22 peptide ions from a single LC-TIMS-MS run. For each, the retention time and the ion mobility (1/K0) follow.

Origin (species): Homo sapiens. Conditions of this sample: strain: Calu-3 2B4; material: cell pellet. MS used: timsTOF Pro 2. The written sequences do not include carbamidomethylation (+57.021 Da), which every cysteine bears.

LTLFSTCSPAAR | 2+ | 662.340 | 34.7 min | 0.965
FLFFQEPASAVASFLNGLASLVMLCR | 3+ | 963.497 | 58.6 min | 1.173
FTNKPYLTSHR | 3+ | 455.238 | 11.9 min | 0.781
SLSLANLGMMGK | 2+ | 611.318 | 41.7 min | 0.925
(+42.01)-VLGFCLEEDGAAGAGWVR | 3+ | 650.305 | 48.4 min | 0.883
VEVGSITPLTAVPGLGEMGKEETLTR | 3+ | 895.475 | 46.7 min | 1.173
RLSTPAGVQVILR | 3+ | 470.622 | 33.1 min | 0.839
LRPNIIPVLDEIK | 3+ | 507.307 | 42.8 min | 0.762
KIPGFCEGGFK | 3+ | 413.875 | 26.8 min | 0.711
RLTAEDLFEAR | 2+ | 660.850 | 33.0 min | 0.981
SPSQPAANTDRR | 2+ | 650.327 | 25.0 min | 0.924
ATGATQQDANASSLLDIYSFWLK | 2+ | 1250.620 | 55.6 min | 1.347
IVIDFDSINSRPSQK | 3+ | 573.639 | 34.8 min | 0.867
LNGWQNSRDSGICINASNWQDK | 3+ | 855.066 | 37.8 min | 1.011
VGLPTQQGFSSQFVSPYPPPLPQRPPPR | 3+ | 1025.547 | 43.4 min | 1.117
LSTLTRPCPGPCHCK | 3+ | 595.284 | 14.3 min | 0.808
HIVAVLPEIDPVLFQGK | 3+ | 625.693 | 48.6 min | 0.915
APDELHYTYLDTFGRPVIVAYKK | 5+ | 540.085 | 39.7 min | 0.872
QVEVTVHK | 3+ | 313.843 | 10.0 min | 0.673
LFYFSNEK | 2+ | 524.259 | 32.6 min | 0.882
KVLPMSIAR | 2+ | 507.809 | 22.2 min | 0.854
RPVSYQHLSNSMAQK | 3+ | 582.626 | 14.4 min | 0.843